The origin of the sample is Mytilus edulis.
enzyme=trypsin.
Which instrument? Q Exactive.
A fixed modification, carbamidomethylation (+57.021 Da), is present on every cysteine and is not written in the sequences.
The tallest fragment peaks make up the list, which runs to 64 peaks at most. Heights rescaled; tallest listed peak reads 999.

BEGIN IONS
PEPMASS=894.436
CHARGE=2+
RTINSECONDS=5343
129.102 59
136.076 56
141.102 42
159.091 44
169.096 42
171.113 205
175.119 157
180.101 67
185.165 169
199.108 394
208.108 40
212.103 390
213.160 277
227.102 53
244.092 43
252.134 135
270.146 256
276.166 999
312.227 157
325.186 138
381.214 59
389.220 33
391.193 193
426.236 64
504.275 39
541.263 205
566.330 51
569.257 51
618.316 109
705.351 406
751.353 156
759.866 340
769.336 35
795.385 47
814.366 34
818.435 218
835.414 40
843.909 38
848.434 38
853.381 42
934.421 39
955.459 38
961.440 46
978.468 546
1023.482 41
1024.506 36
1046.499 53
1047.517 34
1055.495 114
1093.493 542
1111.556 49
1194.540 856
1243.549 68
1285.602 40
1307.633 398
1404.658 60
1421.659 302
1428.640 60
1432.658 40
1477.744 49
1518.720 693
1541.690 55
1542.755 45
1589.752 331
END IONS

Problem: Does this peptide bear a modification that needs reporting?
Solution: Nope.

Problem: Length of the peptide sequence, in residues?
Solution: Residue count: 16.

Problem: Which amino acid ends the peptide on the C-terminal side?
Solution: That is arginine (R).

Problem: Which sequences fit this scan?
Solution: TPAPNLTDCISNIDTR
Probability: 99%

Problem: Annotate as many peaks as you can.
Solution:
175.119  y1
276.166  y2
391.193  y3
504.275  y4
618.316  y5
705.351  y6
818.435  y7
978.468  y8
1093.493  y9
1194.540  y10
1307.633  y11
1421.659  y12
1518.720  y13
759.866  y13++
1589.752  y14
795.385  y14++
843.909  y15++
199.108  b2
270.146  b3
961.440  y8-NH3
751.353  y13-NH3++
252.134  b3-H2O
171.113  a2
141.102  internal PA-CO
169.096  internal PA
212.103  internal PN
325.186  internal PNL
426.236  internal PNLT
541.263  internal PNLTD

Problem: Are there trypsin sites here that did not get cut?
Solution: None present.

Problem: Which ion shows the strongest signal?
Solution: What appears at m/z 276.166 is y2, namely the last 2 residues (TR), charge 1+.

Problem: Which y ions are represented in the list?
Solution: y1, y2, y3, y4, y5, y6, y7, y8, y9, y10, y11, y12, y13, y14 and y15.

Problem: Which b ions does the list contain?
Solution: b2 and b3.